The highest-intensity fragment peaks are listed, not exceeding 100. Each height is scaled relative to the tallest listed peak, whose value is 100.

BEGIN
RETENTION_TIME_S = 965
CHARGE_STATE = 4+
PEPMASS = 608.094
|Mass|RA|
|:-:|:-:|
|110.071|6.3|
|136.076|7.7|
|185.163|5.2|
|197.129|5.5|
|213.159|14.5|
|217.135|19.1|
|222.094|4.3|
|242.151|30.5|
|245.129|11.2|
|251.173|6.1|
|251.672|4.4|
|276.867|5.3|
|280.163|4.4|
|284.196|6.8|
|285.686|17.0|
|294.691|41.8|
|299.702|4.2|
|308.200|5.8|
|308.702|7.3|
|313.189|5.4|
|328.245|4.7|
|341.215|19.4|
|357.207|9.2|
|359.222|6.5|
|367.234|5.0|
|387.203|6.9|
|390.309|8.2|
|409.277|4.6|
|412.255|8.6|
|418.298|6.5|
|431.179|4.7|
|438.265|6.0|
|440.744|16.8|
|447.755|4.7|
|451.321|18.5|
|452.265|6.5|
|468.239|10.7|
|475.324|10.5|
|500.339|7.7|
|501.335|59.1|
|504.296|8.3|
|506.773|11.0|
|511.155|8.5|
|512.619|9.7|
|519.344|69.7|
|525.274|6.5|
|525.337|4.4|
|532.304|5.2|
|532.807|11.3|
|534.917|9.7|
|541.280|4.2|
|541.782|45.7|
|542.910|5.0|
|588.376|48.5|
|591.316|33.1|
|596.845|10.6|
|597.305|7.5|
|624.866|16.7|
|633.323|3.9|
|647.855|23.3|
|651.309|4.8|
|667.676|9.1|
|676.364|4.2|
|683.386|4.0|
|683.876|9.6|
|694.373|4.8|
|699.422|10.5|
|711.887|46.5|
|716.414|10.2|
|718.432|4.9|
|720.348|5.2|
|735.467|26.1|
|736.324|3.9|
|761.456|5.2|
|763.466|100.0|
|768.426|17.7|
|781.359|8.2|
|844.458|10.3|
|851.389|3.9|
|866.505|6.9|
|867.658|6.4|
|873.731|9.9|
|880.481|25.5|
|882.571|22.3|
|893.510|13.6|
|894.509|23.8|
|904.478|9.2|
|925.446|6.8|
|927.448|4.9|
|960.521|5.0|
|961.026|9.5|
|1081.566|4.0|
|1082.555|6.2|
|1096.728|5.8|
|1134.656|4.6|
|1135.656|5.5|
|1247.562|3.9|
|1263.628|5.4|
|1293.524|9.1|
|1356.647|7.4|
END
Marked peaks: 451.321: y1 +K[+304.2071], 588.376: y2 +H, 294.691: y2++, 880.481: y4 +YE, 440.744: y4++, 1082.555: y6 +AM, 541.782: y6++, 591.316: y7++ +V, 647.855: y8++ +L, 683.386: y9++ +A, 711.887: y10++ +G, 768.426: y11++ +L, 512.619: y11+++, 418.298: b1 +[+304.2071]-L, 519.344: b2 +T, 763.466: b4 +PF, 894.509: b5 +M, 1135.656: b8 +LGA, 501.335: b2-H2O, 390.309: a1, 735.467: a4, 866.505: a5, 185.163: int LV-CO, 213.159: int LV, 242.151: int LGA, 245.129: int PF, 284.196: int ALV, 341.215: int GALV, 110.071: immonium H, 136.076: immonium Y
Putative peptide: [+304.2071]-LTPFMLGALVAMYEHK[+304.2071] - 99%
PTMs: a TMTpro tag on the N-terminus and a TMTpro tag on K16 | Molecular formula: C101[13C]14H183N21[15N]4O27S2 | Calculated monoisotopic mass: 2428.3508 Da | Matched intensity: 59% | Protein: Glucose-6-phosphate isomerase (GPI, P06744) | Protein positions: 482-497 | Neutral mass: 2428.347 Da

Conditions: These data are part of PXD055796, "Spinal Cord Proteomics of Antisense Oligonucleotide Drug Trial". The sample was taken from Homo sapiens. Sample details: run type: fraction series; material: spinal cord tissue; extract: high-pH reversed-phase peptide fraction; fraction: 62. Proteins were cut into peptides with trypsin. MS instrument: Orbitrap Astral | fragmentation: HCD.